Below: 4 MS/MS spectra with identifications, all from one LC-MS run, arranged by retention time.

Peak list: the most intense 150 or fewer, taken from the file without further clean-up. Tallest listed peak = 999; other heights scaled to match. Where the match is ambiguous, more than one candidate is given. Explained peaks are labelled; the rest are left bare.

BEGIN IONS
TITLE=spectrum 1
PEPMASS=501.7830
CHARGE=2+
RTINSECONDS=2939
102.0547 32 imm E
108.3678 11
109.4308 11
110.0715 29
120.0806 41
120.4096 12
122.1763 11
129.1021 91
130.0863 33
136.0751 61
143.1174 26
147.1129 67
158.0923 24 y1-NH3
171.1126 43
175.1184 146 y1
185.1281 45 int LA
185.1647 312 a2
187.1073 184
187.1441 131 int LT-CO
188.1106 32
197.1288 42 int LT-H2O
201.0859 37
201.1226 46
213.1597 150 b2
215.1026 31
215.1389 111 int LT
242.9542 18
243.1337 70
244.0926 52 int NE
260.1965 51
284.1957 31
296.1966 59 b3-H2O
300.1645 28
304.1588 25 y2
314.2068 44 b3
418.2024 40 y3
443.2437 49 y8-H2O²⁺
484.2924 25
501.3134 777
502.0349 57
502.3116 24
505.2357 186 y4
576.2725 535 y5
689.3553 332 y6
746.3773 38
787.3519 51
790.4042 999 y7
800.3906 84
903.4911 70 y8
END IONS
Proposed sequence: VLTLASNER (confidence 0.99)
Calculated mass: 1001.5506 Da; Error: +0.9 ppm

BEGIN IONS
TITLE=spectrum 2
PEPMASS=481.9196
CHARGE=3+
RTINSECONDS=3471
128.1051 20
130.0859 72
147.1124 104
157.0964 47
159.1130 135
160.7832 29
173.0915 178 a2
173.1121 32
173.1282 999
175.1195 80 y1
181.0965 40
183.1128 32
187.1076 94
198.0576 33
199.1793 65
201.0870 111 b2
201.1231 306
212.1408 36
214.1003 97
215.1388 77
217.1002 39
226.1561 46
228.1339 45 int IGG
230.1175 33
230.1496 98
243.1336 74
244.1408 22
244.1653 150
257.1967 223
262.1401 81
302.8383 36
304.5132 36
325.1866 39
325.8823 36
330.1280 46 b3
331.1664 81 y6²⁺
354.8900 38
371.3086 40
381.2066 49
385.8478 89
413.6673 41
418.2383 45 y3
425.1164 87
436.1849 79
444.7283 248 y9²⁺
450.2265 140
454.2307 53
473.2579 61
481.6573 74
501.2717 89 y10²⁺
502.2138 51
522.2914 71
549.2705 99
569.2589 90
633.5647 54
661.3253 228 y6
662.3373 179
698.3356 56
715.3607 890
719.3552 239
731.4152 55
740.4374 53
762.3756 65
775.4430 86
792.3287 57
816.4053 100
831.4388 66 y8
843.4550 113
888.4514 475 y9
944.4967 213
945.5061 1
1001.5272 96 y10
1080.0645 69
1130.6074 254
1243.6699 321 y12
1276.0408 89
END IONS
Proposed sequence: AEELIGGLGGEKDR (confidence 0.99)
Calculated mass: 1442.7365 Da; Error: +0.3 ppm

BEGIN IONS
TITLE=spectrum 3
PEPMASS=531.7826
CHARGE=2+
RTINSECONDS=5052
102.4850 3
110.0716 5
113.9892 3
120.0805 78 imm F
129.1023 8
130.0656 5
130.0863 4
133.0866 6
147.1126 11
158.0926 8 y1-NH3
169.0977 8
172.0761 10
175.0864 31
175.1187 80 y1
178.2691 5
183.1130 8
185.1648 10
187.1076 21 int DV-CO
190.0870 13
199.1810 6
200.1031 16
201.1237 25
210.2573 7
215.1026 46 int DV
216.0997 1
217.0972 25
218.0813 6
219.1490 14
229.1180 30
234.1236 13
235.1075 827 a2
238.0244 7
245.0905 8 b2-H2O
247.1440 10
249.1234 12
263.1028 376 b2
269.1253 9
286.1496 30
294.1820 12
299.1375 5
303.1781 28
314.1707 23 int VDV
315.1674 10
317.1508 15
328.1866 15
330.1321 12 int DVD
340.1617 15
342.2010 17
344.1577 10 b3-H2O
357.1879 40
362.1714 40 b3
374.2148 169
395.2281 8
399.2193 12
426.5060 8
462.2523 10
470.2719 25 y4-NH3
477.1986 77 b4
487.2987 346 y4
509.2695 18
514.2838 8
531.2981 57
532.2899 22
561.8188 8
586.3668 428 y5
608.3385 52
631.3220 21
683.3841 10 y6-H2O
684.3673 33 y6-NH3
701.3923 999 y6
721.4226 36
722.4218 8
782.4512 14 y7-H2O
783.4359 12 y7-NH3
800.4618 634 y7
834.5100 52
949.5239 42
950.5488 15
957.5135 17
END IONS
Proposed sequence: FDVDVKPSR (confidence 0.99)
Calculated mass: 1061.5506 Da; Error: +0.1 ppm

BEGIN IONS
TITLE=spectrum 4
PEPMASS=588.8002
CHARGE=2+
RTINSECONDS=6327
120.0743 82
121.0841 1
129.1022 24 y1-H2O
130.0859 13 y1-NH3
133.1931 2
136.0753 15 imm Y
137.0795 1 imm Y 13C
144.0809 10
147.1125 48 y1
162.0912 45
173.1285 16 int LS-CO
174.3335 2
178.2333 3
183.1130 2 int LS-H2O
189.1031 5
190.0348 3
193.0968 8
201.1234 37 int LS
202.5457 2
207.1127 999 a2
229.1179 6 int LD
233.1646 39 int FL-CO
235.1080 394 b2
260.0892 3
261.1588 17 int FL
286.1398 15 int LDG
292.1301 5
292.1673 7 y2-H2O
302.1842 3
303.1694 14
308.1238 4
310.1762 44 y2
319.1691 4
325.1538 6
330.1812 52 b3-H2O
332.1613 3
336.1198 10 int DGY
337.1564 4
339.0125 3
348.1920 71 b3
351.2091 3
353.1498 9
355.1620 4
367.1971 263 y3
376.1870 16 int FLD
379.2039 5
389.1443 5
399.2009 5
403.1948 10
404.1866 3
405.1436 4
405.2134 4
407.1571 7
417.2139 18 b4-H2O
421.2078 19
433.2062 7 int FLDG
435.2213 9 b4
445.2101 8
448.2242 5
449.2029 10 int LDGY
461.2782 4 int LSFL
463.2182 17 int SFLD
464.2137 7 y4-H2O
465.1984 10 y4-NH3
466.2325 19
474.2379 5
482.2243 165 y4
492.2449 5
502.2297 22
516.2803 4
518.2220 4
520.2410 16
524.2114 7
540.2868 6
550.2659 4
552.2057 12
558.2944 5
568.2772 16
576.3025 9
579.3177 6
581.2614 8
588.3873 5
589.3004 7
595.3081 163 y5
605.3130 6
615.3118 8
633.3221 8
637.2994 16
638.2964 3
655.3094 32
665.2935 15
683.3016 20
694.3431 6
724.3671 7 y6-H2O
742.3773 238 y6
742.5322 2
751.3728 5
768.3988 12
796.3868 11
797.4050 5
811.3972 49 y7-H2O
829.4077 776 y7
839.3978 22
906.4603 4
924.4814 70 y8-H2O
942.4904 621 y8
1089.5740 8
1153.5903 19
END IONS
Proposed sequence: SFLSFLDGYK (confidence 0.99)
Calculated mass: 1175.5863 Da; Error: -0.4 ppm

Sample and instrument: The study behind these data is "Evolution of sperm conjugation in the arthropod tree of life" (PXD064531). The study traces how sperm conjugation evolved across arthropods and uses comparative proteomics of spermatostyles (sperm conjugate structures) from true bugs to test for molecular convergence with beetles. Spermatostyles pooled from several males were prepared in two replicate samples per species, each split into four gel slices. The sample: organism: Lepyronia quadrangularis; material: spermatostyles (pooled from several males); extract: SDS-PAGE gel slice, in-gel tryptic digest; fraction: gel slice 1. Digestion was done with trypsin. The instrument was Orbitrap Fusion Lumos.